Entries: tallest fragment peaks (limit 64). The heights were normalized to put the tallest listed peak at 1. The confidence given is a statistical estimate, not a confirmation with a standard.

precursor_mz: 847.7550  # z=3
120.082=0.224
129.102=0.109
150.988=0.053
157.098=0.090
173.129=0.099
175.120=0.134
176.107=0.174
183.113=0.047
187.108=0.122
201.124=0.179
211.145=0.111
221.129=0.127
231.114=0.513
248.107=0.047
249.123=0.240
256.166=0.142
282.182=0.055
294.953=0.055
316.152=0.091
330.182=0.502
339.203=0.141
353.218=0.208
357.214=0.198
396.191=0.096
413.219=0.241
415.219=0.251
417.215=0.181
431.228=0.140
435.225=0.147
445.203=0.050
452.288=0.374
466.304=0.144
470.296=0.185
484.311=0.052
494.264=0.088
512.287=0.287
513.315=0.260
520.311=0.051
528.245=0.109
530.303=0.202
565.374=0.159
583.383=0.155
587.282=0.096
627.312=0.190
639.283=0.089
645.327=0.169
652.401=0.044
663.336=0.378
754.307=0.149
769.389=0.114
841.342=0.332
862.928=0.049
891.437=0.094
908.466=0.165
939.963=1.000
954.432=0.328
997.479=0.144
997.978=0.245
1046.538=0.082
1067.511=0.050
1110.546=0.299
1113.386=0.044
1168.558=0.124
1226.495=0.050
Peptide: FTVSLDPGPLEQFPHSM(ox)EPQLR
Confidence: 90%
Modified residues: oxidation on M17; Precursor mass error: +2.4 ppm; From protein: mRNA turnover protein 4 homolog (MRTO4, Q9UKD2); Location: 133-154; Taxon: Homo sapiens; Neutral mass: 2540.243 Da; Order taken from the database: F1-T2, V3-S4, P9-F13, P14-E18, P19-L21
Labelled peaks: 939.963: y16^2 | 231.114: b2-H2O | 330.182: b3-H2O | 663.336: b6 | 1110.546: y9 | 513.315: y4 | 415.219: int VSLD | 997.978: y17^2 M+1 | 249.123: b2 | 120.082: imm F | 530.303: b5-H2O | 417.215: b4-H2O | 201.124: int TV | 645.327: b6-H2O | 435.225: b4 | 997.479: y17^2 | 339.203: int PQL | 175.120: y1 | 221.129: a2 | 187.108: int VS | 211.145: int PL | 173.129: int TV-CO | 891.437: y15^2 | 316.152: int SLD | 494.264: int PGPLE | 1046.538: y9-CH4SO | 862.928: y14^2 | 183.113: int TV-H2O

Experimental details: Sample organism: Homo sapiens. Fragmentation used: HCD.